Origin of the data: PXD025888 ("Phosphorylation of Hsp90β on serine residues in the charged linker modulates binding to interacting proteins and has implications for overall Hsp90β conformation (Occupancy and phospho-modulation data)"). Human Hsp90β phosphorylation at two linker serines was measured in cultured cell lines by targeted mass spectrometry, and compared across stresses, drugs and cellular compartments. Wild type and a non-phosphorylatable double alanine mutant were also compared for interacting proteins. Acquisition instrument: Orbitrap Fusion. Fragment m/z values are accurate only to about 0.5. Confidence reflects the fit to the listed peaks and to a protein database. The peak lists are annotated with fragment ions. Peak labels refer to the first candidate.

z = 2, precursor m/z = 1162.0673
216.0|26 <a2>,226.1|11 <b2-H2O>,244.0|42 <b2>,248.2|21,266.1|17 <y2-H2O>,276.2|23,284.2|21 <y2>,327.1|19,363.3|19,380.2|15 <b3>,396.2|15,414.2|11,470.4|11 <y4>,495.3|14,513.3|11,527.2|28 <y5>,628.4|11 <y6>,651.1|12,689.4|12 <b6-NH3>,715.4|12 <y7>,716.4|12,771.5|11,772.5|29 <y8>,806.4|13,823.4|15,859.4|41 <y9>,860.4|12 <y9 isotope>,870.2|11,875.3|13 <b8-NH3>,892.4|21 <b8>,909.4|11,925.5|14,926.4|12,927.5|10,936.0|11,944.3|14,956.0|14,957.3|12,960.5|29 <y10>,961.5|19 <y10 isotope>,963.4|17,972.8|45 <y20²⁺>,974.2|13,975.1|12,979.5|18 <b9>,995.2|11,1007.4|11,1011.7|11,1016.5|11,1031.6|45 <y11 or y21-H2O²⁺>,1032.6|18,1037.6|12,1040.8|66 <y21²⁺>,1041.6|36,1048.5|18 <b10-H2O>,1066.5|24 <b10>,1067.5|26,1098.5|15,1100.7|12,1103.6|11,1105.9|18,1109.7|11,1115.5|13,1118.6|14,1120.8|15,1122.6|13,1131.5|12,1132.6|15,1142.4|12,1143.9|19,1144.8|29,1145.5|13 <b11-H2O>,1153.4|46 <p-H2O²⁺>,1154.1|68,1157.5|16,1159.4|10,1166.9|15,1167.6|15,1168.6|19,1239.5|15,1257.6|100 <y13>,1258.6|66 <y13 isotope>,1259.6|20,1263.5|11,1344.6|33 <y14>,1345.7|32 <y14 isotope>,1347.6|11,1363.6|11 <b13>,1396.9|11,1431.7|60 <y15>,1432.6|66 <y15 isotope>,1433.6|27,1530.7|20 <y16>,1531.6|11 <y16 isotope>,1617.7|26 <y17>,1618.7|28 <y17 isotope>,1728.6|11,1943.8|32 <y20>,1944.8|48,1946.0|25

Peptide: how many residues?
The peptide is 23 residues long.

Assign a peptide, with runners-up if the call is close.
1. NEK(+8)PTQSVSSPEATSGSTGSVEK(+8)	secure

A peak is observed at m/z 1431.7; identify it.
The signal at m/z 1431.7 is annotated y15: the last 15 residues (SSPEATSGSTGSVEK), charge 1+.